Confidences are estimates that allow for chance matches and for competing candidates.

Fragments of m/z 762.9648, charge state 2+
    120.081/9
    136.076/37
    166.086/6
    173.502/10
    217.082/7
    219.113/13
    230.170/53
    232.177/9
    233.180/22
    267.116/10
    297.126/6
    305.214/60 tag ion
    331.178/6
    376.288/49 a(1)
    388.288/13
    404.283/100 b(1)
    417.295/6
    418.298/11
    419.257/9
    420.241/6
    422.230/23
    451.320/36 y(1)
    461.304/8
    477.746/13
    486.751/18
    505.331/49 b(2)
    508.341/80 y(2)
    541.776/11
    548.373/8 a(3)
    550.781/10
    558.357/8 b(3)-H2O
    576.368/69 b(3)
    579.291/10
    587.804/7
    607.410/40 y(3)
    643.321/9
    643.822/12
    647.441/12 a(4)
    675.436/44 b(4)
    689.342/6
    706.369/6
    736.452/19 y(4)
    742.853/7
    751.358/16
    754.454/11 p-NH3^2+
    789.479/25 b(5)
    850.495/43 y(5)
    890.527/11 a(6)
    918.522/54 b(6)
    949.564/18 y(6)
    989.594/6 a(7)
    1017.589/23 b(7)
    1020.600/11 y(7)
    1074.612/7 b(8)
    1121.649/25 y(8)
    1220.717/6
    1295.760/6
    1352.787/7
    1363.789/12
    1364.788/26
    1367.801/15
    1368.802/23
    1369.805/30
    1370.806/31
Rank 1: (tmtpro)-VTAVNEVGK(tmtpro)
How sure: very high, 99%
Modifications: a TMTpro tag on the N-terminus and a TMTpro tag on K9 | Matched intensity: 60% | Neutral mass: 1523.915 Da | Stretches of unproven order: none

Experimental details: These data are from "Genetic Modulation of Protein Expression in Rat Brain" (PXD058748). The biological source of the sample is Rattus norvegicus. The sample: material: whole brain. The digestion used trypsin. Spectra were acquired by HCD fragmentation; the instrument was Orbitrap Fusion.